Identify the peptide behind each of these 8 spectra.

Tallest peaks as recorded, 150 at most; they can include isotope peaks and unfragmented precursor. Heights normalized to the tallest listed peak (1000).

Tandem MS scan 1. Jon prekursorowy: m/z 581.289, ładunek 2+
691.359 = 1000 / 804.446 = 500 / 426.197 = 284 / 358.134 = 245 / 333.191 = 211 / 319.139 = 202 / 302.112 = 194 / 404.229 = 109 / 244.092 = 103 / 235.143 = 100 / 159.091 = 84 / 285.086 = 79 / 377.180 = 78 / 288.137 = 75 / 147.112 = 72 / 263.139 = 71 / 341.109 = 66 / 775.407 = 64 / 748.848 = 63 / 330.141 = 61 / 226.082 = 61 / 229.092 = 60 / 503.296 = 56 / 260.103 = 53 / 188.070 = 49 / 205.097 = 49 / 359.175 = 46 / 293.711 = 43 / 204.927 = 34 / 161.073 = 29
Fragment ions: y1 (147.112), y2 (333.191), y3 (404.229), y4 (503.296), y6 (691.359), y7 (804.446), b3 (229.092), b4 (358.134), b4-NH3 (341.109), a4 (330.141), internal NE-H2O (226.082), internal NE (244.092), internal GMV (288.137), internal GMVA (359.175), imm W (159.091)
Best candidate: GGNEIGMVAWK [secure, 99%]
Modified residues: none
Chemical formula: C51H80N14O15S
Cleavages seen: 7 of 10
Source protein: Acetyl-CoA carboxylase 1 (ACACA, Q13085)
Location: 1653-1663
Precursor neutral mass: 1160.563 Da

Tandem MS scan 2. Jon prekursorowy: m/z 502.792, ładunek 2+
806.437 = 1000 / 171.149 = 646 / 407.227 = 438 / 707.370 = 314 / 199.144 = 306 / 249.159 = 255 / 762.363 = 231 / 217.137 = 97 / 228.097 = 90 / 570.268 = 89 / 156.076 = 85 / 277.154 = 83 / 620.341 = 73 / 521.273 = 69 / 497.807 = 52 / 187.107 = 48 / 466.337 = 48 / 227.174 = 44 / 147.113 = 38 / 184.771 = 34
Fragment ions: y1 (147.113), y3 (407.227), y4 (521.273), y5 (620.341), y6 (707.370), y7 (806.437), b2 (199.144), a2 (171.149), internal VS (187.107)
Best candidate: VVVSVNPYK [secure, 99%]
Modified residues: none
Chemical formula: C47H77N11O13
Cleavages seen: 6 of 8
Source protein: Unconventional myosin-Id (MYO1D, O94832)
Location: 45-53
Precursor neutral mass: 1003.569 Da

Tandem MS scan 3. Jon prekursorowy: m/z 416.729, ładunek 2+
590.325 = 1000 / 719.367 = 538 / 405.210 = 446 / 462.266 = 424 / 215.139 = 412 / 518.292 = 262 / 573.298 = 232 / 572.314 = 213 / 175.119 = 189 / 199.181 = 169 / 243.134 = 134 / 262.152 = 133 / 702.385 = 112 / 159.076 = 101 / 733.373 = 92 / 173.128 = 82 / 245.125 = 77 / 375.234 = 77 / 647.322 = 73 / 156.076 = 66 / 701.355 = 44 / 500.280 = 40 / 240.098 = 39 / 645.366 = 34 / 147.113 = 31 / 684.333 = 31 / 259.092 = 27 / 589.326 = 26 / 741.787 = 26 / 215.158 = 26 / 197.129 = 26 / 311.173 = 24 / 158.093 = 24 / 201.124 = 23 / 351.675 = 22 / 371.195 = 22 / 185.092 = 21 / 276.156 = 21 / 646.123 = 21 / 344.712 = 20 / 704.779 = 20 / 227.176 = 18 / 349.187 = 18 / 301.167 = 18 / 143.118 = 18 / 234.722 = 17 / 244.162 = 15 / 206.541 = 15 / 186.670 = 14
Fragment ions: y1 (175.119), y2 (262.152), y3 (375.234), y4 (462.266), y5 (590.325), y6 (719.367), b2 (243.134), b3 (371.195), y1-NH3 (158.093), y2-NH3 (245.125), y5-H2O (572.314), y5-NH3 (573.298), y6-H2O (701.355), y6-NH3++ (351.675), a2 (215.139), internal SI-CO (173.128), internal SI (201.124)
Best candidate: LEQSISR [secure, 99%]
Modified residues: none
Chemical formula: C34H61N11O13
Cleavages seen: 6 of 6
Source protein: Leucine-rich repeat flightless-interacting protein 2 (LRRFIP2, Q9Y608)
Location: 647-653
Precursor neutral mass: 831.443 Da

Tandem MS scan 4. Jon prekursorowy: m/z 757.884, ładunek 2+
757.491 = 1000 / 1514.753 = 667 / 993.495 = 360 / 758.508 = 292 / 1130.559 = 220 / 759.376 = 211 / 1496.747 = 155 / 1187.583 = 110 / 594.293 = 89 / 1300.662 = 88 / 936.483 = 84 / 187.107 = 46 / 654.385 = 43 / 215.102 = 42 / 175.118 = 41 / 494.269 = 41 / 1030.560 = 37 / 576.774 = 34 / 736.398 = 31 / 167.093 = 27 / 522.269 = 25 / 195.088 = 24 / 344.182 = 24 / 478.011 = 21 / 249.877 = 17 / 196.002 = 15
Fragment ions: y1 (175.118), y6 (736.398), y8 (936.483), y9 (993.495), y10 (1130.559), y11 (1187.583), y11++ (594.293), y12 (1300.662), b2 (215.102), b5 (522.269), a2 (187.107), a5 (494.269), prec (1514.753), internal GH-CO (167.093), internal GH (195.088)
Best candidate: DVLGHGAEGT[Formyl]IVYR [probable, 85%]; or none of these [outside chance, 15%]
Modified residues: formylation on T10
Chemical formula: C66H103N19O22
Cleavages seen: 7 of 13
Source protein: Serine/threonine-protein kinase/endoribonuclease IRE1 (ERN1, O75460)
Location: 575-588
Precursor neutral mass: 1513.753 Da

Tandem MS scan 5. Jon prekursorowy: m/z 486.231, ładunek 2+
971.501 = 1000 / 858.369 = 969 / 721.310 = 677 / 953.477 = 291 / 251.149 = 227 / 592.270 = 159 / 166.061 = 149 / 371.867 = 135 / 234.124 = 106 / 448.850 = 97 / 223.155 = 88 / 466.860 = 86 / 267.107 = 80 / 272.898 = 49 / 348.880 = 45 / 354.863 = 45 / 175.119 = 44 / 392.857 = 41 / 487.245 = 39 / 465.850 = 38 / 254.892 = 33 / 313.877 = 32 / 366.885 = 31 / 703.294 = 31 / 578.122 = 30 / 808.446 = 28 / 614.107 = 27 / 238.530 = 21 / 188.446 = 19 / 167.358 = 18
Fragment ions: y1 (175.119), y5 (592.270), y6 (721.310), y7 (858.369), b2 (251.149), y6-H2O (703.294), a2 (223.155), internal HE (267.107)
Best candidate: IHEDSTNR [secure, 98%]
Modified residues: none
Chemical formula: C38H62N14O16
Cleavages seen: 4 of 7
Source protein: Heat shock protein HSP 90-beta (HSP90AB1, P08238)
Location: 441-448
Precursor neutral mass: 970.447 Da

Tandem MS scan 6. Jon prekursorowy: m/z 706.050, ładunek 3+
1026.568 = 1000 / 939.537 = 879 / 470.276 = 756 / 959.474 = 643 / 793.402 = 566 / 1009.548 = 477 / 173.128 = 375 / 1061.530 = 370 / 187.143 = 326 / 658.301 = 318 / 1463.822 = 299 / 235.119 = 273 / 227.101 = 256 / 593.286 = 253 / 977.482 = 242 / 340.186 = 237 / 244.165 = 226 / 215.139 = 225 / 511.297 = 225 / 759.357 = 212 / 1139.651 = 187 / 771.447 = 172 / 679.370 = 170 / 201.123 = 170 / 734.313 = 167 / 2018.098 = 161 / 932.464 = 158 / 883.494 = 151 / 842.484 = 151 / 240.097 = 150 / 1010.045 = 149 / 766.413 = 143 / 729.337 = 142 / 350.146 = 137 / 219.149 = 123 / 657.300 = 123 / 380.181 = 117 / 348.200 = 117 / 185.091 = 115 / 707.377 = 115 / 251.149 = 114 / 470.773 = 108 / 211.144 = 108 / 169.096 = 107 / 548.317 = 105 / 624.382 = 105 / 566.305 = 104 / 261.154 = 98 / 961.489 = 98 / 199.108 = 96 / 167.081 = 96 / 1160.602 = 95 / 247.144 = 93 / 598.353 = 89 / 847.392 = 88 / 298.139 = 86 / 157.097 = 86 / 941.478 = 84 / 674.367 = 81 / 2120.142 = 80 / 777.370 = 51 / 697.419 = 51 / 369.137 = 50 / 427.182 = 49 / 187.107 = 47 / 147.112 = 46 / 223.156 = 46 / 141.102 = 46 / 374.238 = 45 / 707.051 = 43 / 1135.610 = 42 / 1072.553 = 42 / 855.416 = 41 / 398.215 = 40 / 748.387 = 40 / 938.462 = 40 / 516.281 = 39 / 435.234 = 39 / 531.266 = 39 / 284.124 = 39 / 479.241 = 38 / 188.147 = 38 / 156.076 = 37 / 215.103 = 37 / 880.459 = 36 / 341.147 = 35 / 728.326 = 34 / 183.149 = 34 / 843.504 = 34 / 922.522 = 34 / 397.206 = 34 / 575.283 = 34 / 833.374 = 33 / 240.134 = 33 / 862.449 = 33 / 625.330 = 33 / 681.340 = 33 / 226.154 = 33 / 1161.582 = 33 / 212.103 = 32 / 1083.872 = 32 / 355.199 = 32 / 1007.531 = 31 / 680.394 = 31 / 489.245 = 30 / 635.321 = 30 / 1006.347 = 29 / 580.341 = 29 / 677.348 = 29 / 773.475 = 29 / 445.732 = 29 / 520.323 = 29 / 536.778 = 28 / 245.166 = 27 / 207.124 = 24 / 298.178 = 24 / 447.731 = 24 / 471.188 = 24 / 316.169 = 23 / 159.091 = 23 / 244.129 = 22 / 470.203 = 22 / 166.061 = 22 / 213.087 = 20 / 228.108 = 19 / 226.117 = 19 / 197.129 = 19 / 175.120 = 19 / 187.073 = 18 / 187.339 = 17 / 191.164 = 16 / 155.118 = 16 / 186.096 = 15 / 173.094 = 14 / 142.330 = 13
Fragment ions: y1 (147.112), y2 (261.154), y3 (374.238), y4 (511.297), y5 (624.382), y6 (771.447), y7 (842.484), y8 (939.537), y8++ (470.276), y9 (1026.568), y10 (1139.651), b2 (201.123), b3 (298.178), b4 (435.234), b5 (548.317), b6++ (340.186), b7 (793.402), b7++ (397.206), b8++ (445.732), b9 (977.482), b9++ (489.245), y2-NH3 (244.129), y9-NH3 (1009.548), b9-H2O (959.474), b10-H2O (1072.553), b10-H2O++ (536.778), a2 (173.128), a5 (520.323), internal PA-CO (141.102), internal PS-CO (157.097), internal PS-H2O (167.081), internal PA (169.096), internal LP-CO (183.149), internal PS (185.091), internal PH-CO (207.124), internal LP (211.144), internal NP (212.103), internal HL-CO (223.156), internal PH (235.119), internal HL (251.149), internal LPH (348.200), internal FLH (398.215), internal PHLM (479.241), internal PAFLH (566.305), internal PHLMN (593.286), internal PS isotope (186.096)
Best candidate: SLPHLMNPSISPAFLHLNK [secure, 99%]
Modified residues: none
Chemical formula: C97H154N26O25S
Cleavages seen: 17 of 18
Source protein: Ribonucleoprotein PTB-binding 2 (RAVER2, Q9HCJ3)
Location: 376-394
Precursor neutral mass: 2115.128 Da

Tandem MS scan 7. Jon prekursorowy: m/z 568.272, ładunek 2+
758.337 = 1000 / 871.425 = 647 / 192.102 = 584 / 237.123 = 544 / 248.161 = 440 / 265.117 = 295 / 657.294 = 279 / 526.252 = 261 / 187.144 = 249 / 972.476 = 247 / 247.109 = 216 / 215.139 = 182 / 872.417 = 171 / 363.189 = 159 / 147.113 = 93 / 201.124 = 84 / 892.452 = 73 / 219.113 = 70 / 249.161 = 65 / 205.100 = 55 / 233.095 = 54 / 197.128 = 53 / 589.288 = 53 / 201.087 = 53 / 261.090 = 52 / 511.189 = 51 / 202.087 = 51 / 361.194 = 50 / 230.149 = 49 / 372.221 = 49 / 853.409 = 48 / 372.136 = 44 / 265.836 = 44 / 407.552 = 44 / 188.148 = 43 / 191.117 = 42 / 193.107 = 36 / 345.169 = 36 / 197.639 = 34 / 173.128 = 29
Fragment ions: y1 (147.113), y2 (248.161), y3 (363.189), y4 (526.252), y5 (657.294), y6 (758.337), y7 (871.425), y8 (972.476), b2 (265.117), y2-H2O (230.149), y7-H2O (853.409), b2-H2O (247.109), a2 (237.123), internal TI-CO (187.144), internal TI-H2O (197.128), internal TM-CO (205.100), internal TI (215.139), internal TM (233.095), internal TMYD (511.189), internal TI-CO isotope (188.148), y2 isotope (249.161)
Best candidate: YTITMYDTK [secure, 99%]
Modified residues: none
Chemical formula: C51H78N10O17S
Cleavages seen: 8 of 8
Source protein: Serine/threonine-protein kinase/endoribonuclease IRE1 (ERN1, O75460)
Location: 161-169
Precursor neutral mass: 1134.529 Da

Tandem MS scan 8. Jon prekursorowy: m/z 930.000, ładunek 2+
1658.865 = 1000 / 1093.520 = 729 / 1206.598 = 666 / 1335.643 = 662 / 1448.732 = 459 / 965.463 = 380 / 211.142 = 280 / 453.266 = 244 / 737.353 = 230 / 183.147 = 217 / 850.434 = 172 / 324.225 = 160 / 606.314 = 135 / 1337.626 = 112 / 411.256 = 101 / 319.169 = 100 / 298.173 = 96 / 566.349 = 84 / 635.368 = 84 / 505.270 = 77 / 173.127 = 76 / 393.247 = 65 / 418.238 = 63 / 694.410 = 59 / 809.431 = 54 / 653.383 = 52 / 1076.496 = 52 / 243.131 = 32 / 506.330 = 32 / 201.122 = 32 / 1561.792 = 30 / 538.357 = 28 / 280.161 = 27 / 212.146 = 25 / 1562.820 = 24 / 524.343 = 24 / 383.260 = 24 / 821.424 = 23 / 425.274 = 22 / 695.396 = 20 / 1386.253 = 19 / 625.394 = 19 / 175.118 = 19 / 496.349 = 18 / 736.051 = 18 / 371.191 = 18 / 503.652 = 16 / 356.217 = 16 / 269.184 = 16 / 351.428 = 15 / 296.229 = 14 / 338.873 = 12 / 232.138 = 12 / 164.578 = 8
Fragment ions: y1 (175.118), y2 (232.138), y3 (319.169), y4 (418.238), y5 (505.270), y6 (606.314), y7 (737.353), y8 (850.434), y9 (965.463), y10 (1093.520), y11 (1206.598), y12 (1335.643), y13 (1448.732), y15 (1658.865), b2 (201.122), b3 (298.173), b4 (411.256), b5 (524.343), b6 (653.383), y10-NH3 (1076.496), y15-NH3++ (821.424), b3-H2O (280.161), b4-H2O (393.247), b5-H2O (506.330), b6-H2O (635.368), a2 (173.127), a4 (383.260), internal LP-CO (183.147), internal LP (211.142), internal LE (243.131), internal LPL (324.225), internal LLE (356.217), internal ELQ (371.191), internal PLLE (453.266), internal PLLEL (566.349), internal PLLELQ (694.410), internal LP isotope (212.146)
Best candidate: SLPLLELQDIMTSVSGR [secure, 99%]
Modified residues: none
Chemical formula: C80H139N21O27S
Cleavages seen: 15 of 16
Source protein: Acetyl-CoA carboxylase 1 (ACACA, Q13085)
Location: 893-909
Precursor neutral mass: 1857.985 Da

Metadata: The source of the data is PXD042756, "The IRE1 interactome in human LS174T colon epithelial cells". Derived from Homo sapiens. The protein sample was treated with trypsin for digestion. Data acquired on Q Exactive. Processing: isotope clusters collapsed and converted to charge 1; other peaks left as measured.